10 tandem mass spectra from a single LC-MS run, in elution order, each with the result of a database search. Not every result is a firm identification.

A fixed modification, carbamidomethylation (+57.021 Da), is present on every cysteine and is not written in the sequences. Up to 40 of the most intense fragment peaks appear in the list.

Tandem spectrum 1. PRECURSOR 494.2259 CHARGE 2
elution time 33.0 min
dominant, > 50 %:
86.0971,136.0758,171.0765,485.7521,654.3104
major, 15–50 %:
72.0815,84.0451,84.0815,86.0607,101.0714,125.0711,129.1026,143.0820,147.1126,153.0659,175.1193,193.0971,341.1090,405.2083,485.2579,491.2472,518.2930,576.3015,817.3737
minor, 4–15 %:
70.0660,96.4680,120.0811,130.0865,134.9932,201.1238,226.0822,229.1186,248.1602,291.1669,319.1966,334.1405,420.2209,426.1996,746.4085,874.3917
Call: (ac)-AGYYGDATK
Match probability: 85%
Could also be: other, probability 15%
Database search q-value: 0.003
Fragment assignments:
84.0815	immonium K-NH3
86.0607	a1
129.1026	y1-H2O
130.0865	y1-NH3
136.0758	immonium Y
143.0820	a2
147.1126	y1
153.0659	b2-H2O
171.0765	b2
248.1602	y2
319.1966	y3
334.1405	b3
491.2472	y5
654.3104	y6
817.3737	y7
874.3917	y8

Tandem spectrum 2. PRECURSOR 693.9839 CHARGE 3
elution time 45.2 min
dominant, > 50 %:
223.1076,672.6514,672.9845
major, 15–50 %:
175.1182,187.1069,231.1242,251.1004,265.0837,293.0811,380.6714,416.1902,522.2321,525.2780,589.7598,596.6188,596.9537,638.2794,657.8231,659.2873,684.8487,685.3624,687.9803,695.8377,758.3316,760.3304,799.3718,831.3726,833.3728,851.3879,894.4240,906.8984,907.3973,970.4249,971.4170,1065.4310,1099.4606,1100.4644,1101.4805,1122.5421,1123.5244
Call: M(diox)ESEEKGIELAATHEM(ox)AR
Match probability: 85%
Could also be: other, probability 15%
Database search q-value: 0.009
Fragment assignments:
175.1182	y1
265.0837	a2
293.0811	b2
380.6714	y6++
416.1902	y7++
522.2321	y4
589.7598	b10++
596.6188	y16+++
596.9537	y16+++ isotope
657.8231	y12++
659.2873	y5
687.9803	p-H2O+++
760.3304	y6
831.3726	y7
894.4240	y16++
1065.4310	b9

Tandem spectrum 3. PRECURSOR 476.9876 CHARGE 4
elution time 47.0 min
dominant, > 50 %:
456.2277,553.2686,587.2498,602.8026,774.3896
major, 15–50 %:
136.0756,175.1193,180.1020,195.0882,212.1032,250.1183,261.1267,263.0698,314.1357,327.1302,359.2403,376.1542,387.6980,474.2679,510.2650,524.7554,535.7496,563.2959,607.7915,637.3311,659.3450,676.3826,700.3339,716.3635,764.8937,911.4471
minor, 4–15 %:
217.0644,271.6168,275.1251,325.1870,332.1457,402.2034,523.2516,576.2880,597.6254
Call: IM(ox)DPNIVGHHHYDIAR picked at isotope +1
Match probability: 99%
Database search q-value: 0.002
Fragment assignments:
136.0756	immonium Y
175.1193	y1
195.0882	int. GH
212.1032	int. PN
261.1267	b2
263.0698	int. M(ox)D
275.1251	int. HH
325.1870	int. PNI
327.1302	int. DPN
332.1457	int. GHH
359.2403	y3
376.1542	b3
387.6980	y6++
402.2034	y10+++
456.2277	y7++
474.2679	y4
510.2650	y13+++
523.2516	b5-CH4SO
524.7554	y8++
553.2686	y9++
587.2498	b5
602.8026	y10++
637.3311	y5
659.3450	y11++
700.3339	b6
716.3635	y12++
764.8937	y13++
774.3896	y6
911.4471	y7

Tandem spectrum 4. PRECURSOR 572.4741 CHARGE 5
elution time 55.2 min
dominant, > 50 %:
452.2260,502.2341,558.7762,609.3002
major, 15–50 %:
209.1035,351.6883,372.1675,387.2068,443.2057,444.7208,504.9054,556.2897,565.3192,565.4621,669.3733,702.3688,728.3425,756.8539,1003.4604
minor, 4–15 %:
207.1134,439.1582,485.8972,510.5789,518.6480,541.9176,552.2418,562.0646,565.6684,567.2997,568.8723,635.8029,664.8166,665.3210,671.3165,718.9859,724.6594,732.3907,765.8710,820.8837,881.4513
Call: YAHAILPDHHDANGQTIDDAHIGYGR picked at isotope +1
Match probability: 99%
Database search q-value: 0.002
Fragment assignments:
207.1134	a2
209.1035	int. AH
351.6883	y6++
372.1675	b3
387.2068	y7++
439.1582	int. DDAH
443.2057	b4
444.7208	y8++
452.2260	y4
485.8972	b13+++
502.2341	y9++
504.9054	b14+++
556.2897	b5
558.7762	y10++
568.8723	p-NH3^5
609.3002	y11++
635.8029	b11++
664.8166	y12-NH3++
665.3210	y12-NH3++ isotope
669.3733	b6
671.3165	b12++
702.3688	y6
728.3425	b13++
756.8539	b14++
820.8837	b15++
881.4513	b8
1003.4604	y9

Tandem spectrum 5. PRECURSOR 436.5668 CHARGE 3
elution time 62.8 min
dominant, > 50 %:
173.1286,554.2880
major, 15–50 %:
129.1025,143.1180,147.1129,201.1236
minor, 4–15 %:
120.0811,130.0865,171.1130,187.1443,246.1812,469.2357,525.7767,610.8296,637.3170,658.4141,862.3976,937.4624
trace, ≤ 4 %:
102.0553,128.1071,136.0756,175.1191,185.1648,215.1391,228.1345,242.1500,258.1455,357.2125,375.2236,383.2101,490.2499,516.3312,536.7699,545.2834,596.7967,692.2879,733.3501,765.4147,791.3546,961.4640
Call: SLGLGDKFDEVK
Match probability: 99%
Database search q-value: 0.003; Cleavage: one end was not made by the enzyme
Fragment assignments:
102.0553	immonium E
120.0811	immonium F
129.1025	y1-H2O
130.0865	y1-NH3
143.1180	int. LG-CO
147.1129	y1
171.1130	int. LG
173.1286	a2
201.1236	b2
228.1345	int. GLG
246.1812	y2
258.1455	b3
357.2125	y3-H2O
375.2236	y3
383.2101	y6++
469.2357	y8++
490.2499	y4
525.7767	y9++
545.2834	y10-H2O++
554.2880	y10++
610.8296	y11++
637.3170	y5
765.4147	y6
937.4624	y8

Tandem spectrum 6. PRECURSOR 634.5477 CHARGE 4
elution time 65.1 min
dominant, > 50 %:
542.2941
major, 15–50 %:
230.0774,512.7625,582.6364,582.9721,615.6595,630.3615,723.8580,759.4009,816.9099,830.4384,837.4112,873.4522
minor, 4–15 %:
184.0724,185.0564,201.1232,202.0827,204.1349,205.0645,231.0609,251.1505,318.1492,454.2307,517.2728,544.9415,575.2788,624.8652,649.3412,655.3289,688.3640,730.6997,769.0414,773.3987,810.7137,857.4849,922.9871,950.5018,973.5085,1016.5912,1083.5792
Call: N(deam)DDDETVLSVHVADGHAAIANGEGK
Match probability: 50%
Could also be: NDDDETVLSVHVADGHAAIANGEGK picked at isotope +1, probability 40%
The 1 Da shift has two readings: isotope or deamidation.
Fragment assignments, taking the likeliest candidate:
201.1232	int. TV
204.1349	y2
231.0609	b2
512.7625	y11++
544.9415	y17+++
575.2788	y6
582.6364	y18+++
582.9721	y18+++ isotope
615.6595	y19+++
649.3412	y20+++
655.3289	y14++
688.3640	y7
723.8580	y15++
730.6997	y22+++
759.4009	y8
769.0414	y23+++
773.3987	y16++
816.9099	y17++
830.4384	y9
873.4522	y18++
922.9871	y19++
973.5085	y20++

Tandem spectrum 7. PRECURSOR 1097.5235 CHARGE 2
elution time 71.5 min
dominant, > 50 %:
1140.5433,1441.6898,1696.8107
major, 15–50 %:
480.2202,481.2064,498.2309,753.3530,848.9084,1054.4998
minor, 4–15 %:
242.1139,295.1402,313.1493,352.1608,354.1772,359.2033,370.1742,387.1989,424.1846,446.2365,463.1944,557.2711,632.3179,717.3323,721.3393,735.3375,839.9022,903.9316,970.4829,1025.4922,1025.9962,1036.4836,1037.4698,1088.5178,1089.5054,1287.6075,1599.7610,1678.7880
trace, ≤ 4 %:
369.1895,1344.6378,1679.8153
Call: SGPAGQPGTPGFP(ox)GPP(ox)GAWSPSR
Match probability: 70%
Could also be: other, probability 30%
Fragment assignments:
242.1139	b3
295.1402	b4-H2O
313.1493	b4
352.1608	b5-H2O
354.1772	int. PAGQ
359.2033	y3
370.1742	b5
446.2365	y4
480.2202	b6-H2O
481.2064	b6-NH3
498.2309	b6
557.2711	int. PGTPGF
632.3179	y5
721.3393	y14++
735.3375	b9-H2O
753.3530	b9
839.9022	y17-H2O++
848.9084	y17++
903.9316	y18-H2O++
970.4829	y9
1025.4922	y21++
1025.9962	y21++ isotope
1036.4836	b12-H2O
1037.4698	b12-NH3
1054.4998	b12
1088.5178	p-H2O++
1140.5433	y11
1287.6075	y12
1344.6378	y13
1441.6898	y14
1599.7610	y16
1678.7880	y17-H2O
1696.8107	y17

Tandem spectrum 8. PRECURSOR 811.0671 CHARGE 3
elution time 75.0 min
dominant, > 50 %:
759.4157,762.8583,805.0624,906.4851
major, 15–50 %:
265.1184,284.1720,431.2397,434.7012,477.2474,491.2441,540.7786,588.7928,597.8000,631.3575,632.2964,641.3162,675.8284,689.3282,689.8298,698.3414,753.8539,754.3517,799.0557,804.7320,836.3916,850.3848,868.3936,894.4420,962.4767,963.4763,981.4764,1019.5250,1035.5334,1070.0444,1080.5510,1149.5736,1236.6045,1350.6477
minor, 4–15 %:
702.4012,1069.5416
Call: EYTLHSHIVNSNEFGASLFHK picked at isotope +1
Match probability: 99%
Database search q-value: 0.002
Fragment assignments:
265.1184	a2
284.1720	y2
431.2397	y3
434.7012	b7++
491.2441	b8++
540.7786	b9++
588.7928	b10-H2O++
597.8000	b10++
631.3575	y5
641.3162	b11++
675.8284	y12++
689.3282	b12-H2O++
689.8298	b12-NH3++
698.3414	b12++
702.4012	y6
753.8539	b13-H2O++
754.3517	b13-NH3++
759.4157	y7
762.8583	b13++
804.7320	p-H2O+++
805.0624	p-NH3+++
836.3916	b14++
850.3848	b7-H2O
868.3936	b7
906.4851	y8
962.4767	y17++
963.4763	b8-H2O
981.4764	b8
1035.5334	y9
1069.5416	y19++
1070.0444	y19++ isotope
1080.5510	b9
1149.5736	y10
1236.6045	y11
1350.6477	y12

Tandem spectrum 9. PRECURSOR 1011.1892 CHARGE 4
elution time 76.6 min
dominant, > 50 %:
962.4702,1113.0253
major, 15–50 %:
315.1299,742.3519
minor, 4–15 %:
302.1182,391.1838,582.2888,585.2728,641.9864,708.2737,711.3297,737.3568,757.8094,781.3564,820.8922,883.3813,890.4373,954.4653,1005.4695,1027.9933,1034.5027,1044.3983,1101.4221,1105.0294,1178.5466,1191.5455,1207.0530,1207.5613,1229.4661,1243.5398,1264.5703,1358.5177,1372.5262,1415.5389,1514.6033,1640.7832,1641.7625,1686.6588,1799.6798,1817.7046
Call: QGEPGLEGDCGEEGVDGMP(ox)GMP(ox)GLP(ox)GIHGEPGVP(ox)GHP(ox)GER
Match probability: 35%
Could also be: other, probability 65%
Fragment assignments:
302.1182	int. GMP(ox)
315.1299	b3
391.1838	y7++
582.2888	b6
585.2728	int. P(ox)GMP(ox)GL
641.9864	y19+++
711.3297	b7
742.3519	y22+++
781.3564	y7
820.8922	y16++
883.3813	b9
962.4702	y19++
1027.9933	y20++
1034.5027	y10
1113.0253	y22++
1178.5466	y23++
1207.0530	y24++
1207.5613	y24++ isotope
1229.4661	b12
1264.5703	y25++
1358.5177	b13
1415.5389	b14
1514.6033	b15
1640.7832	y16
1686.6588	b17
1799.6798	b18-H2O
1817.7046	b18

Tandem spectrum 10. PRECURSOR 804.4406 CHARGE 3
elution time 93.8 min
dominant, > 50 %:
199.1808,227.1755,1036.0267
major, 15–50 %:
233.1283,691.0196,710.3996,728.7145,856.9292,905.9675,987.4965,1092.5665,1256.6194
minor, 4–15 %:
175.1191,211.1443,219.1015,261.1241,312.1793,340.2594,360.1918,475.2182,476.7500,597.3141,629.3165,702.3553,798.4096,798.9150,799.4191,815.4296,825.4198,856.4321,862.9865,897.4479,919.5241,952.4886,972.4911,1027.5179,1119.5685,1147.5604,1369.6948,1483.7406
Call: LILPYVDLNIHFFDLGVEHR picked at isotope +1
Match probability: 65%
Could also be: LILPYVDLNLHFFDLGVEHR picked at isotope +1, probability 35%
The I/L forms fit the peaks equally well.
Fragment assignments, taking the likeliest candidate:
175.1191	y1
199.1808	a2
211.1443	int. LP
227.1755	b2
233.1283	int. PY-CO
261.1241	int. PY
312.1793	y2
340.2594	b3
360.1918	int. PYV
475.2182	int. PYVD
597.3141	y5
691.0196	y17+++
710.3996	y6
728.7145	y18+++
798.9150	y13++
799.4191	y13++ isotope
825.4198	y7
856.4321	y14++
856.9292	y14++ isotope
897.4479	y15-NH3++
905.9675	y15++
972.4911	y8
987.4965	y16++
1027.5179	y17-NH3++
1036.0267	y17++
1092.5665	y18++
1119.5685	y9
1256.6194	y10
1369.6948	y11
1483.7406	y12

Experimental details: Species listed for the study: Caenorhabditis briggsae and Pristionchus pacificus. The sample: material: whole animals (gravid adults); genotype: wild type; treatment: IgG control (rabbit IgG); time: adult; extract: immunoprecipitation. Digestion of the proteins employed trypsin. Setup: Q Exactive Plus, HCD.